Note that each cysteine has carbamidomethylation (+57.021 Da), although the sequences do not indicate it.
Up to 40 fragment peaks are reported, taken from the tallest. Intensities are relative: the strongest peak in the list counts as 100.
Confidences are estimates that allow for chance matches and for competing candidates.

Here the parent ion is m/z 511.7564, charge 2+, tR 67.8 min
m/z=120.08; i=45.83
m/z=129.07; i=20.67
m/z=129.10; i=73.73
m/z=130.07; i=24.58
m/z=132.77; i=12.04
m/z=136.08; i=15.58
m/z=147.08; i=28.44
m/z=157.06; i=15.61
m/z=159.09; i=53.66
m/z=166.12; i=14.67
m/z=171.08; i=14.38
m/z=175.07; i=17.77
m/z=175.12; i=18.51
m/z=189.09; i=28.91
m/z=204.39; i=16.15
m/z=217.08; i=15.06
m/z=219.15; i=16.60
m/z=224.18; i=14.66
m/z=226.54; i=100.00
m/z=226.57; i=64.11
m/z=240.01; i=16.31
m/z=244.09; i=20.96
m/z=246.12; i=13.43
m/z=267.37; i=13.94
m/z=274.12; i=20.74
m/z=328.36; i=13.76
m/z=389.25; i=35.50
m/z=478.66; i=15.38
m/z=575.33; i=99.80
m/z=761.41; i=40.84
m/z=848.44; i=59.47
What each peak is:
147.08 a2
157.06 b2-H2O
159.09 imm. W
175.07 b2
175.12 y1
244.09 b3-H2O
246.12 int SW-CO
274.12 int SW
389.25 y3
575.33 y4
761.41 y5
848.44 y6
Sequence: SSSWWTLR
Confidence: confident
Modified residues: none; Chemical formula: C47H67N13O13; Theoretical neutral mass: 1021.4981 Da; Precursor error: +0.1 ppm; Intensity explained: 44%; Bonds covered: 5 of 7; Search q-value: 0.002

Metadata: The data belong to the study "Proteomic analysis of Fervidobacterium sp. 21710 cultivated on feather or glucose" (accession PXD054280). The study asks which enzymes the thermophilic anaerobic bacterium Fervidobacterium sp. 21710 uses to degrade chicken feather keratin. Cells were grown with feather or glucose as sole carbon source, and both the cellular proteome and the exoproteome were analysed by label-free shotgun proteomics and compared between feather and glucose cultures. Experimental condition: organism: Fervidobacterium sp; strain: DSM 21710; genome: CP126500. Protease for the digest: trypsin. MS/MS acquired on Orbitrap Exploris 480.